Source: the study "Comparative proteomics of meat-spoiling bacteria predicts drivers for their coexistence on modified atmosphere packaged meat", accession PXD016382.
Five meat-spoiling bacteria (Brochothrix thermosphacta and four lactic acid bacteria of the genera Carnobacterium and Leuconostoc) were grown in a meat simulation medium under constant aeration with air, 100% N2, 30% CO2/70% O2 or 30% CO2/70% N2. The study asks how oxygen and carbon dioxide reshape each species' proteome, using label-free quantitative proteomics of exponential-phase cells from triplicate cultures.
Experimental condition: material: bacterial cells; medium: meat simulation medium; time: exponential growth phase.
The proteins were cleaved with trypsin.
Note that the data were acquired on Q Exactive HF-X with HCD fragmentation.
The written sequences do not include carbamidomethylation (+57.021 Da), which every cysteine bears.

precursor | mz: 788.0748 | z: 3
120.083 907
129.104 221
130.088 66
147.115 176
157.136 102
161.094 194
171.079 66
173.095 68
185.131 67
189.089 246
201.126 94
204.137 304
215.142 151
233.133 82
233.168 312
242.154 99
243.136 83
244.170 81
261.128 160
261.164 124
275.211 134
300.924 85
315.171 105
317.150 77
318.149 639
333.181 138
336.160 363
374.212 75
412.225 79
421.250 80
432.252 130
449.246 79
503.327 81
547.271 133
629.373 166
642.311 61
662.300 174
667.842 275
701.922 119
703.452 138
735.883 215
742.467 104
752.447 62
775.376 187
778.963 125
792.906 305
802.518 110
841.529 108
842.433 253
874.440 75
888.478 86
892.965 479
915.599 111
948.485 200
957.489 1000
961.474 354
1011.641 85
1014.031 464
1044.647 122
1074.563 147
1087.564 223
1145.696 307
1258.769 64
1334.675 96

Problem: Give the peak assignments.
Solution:
mz,ion
120.083,imm(F)
129.104,y1-H2O
130.088,y1-NH3
147.115,y1
161.094,a2
171.079,b2-H2O
189.089,b2
201.126,int. TV
204.137,y2
215.142,int. IE-CO
233.168,int. FI-CO
243.136,int. IE
261.164,int. FI
315.171,y3-H2O
318.149,b3-H2O
333.181,y3
336.160,b3
412.225,int. TVNP
421.250,a4
432.252,y4
449.246,b4
735.883,y13(2+)
792.906,y14(2+)
874.440,b8-H2O
888.478,y8
892.965,y16(2+)
948.485,y17-H2O(2+)
957.489,y17(2+)
1014.031,y18(2+)
1087.564,y19(2+)

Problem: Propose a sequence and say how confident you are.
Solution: TSFIETVNPDRVDLIDDVEGK
ID confidence: 99%

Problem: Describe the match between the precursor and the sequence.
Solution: theoretical_mz=788.0639; error=+13.8 ppm.

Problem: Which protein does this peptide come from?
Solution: Class A sortase (CKN69_08945, A0A2R7ZVL6, Carnobacterium divergens), residues 173 to 193; number of other genes with the same peptide: 1.